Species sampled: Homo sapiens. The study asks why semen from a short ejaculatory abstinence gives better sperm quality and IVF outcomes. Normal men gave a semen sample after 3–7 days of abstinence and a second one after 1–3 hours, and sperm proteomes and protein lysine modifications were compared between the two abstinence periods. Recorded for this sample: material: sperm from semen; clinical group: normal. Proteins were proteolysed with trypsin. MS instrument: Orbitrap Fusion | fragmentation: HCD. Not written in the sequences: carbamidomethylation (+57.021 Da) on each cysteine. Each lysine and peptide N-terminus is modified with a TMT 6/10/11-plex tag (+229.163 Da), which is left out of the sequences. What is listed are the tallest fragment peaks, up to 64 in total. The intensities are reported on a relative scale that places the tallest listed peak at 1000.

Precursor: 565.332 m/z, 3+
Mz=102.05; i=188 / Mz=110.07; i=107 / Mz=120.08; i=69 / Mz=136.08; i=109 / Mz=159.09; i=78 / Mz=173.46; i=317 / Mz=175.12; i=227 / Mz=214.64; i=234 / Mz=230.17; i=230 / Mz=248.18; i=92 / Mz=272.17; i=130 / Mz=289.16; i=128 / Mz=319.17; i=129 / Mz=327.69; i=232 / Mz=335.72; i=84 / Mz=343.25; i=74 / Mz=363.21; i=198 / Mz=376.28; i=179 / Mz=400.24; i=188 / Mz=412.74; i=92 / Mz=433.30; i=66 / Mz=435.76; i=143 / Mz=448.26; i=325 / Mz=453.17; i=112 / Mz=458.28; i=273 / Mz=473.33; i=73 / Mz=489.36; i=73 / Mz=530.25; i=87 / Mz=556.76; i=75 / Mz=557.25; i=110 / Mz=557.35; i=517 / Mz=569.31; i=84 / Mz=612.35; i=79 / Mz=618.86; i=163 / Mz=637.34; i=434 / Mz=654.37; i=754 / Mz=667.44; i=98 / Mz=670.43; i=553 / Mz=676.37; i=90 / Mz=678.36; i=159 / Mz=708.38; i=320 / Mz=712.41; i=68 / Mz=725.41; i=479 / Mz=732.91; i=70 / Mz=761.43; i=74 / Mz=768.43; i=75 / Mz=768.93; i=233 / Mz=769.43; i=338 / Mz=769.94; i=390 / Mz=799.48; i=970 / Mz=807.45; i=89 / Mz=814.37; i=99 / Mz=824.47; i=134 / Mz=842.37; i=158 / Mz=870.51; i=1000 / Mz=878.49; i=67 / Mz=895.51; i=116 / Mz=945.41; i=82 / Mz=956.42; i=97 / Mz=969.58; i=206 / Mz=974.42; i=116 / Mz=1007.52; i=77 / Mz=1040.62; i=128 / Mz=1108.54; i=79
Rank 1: LDVLEAVAPERPR
Confidence in the match: 99%
Formula: C72[13C]4H129N20[15N]O22
Theoretical neutral mass: 1692.9726 Da
Intensity explained: 66%
Backbone bonds with an ion: 11 of 12
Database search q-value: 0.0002
From protein: Zinc finger MYND domain-containing protein 10 (ZMYND10, O75800)
Taxon: Homo sapiens
Precursor neutral mass: 1692.974 Da
Residues whose order the peaks leave open: P9-E10
Assigned peaks: immonium E at 102.05 | y1 at 175.12 | y3++ at 214.64 | tag ion at 230.17 | y2 at 272.17 | y5-NH3++ at 319.17 | y5++ at 327.69 | b1 at 343.25 | y6++ at 363.21 | y7++ at 412.74 | y8++ at 448.26 | b2 at 458.28 | b3 at 557.35 | y11++ at 618.86 | y5-NH3 at 637.34 | y5 at 654.37 | b4 at 670.43 | y12++ at 676.37 | y6-NH3 at 708.38 | y6 at 725.41 | b5 at 799.48 | y7-NH3 at 807.45 | y7 at 824.47 | b6 at 870.51 | y8-NH3 at 878.49 | y8 at 895.51 | b7 at 969.58 | y9-NH3 at 1007.52 | b8 at 1040.62